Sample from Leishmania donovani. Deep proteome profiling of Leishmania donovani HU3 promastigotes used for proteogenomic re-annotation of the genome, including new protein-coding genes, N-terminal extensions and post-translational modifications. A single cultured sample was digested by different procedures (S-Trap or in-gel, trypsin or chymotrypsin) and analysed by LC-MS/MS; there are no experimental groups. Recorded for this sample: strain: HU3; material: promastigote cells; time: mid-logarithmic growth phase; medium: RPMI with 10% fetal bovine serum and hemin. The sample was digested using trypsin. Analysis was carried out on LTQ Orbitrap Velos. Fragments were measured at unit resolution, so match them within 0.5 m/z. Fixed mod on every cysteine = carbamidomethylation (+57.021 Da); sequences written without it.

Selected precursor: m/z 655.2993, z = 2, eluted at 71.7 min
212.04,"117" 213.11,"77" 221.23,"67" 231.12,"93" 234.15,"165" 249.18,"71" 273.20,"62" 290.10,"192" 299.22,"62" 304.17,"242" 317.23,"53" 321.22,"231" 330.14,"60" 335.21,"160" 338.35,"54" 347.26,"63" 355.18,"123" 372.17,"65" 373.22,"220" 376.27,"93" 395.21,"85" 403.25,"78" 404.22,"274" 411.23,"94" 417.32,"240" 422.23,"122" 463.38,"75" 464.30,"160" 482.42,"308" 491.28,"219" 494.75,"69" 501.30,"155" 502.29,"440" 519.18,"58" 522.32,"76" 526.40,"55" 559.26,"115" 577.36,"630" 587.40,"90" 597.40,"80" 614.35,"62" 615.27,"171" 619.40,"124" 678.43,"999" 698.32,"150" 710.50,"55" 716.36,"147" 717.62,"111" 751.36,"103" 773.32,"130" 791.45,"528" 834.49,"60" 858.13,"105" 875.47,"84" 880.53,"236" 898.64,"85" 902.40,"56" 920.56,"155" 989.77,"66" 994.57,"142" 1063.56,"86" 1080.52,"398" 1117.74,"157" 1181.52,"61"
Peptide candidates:
  QTCELTCIER | 0.99
PTMs: only the fixed ones
Elemental formula: C51H88N16O20S2
Calculated monoisotopic mass: 1308.5802 Da
Explained intensity: 50%
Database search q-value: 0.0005
Precursor neutral mass: 1308.584 Da
Residues the ladder does not order: E9-R10
Fragment annotation:
304.17  y2
417.32  y3
577.36  y4
678.43  y5
791.45  y6
920.56  y7
1080.52  y8
1181.52  y9
519.18  b4
1063.56  y8-NH3
372.17  b3-H2O
373.22  b3-NH3
501.30  b4-H2O
502.29  b4-NH3
614.35  b5-H2O
615.27  b5-NH3
716.36  b6-NH3
875.47  b7-H2O
491.28  a4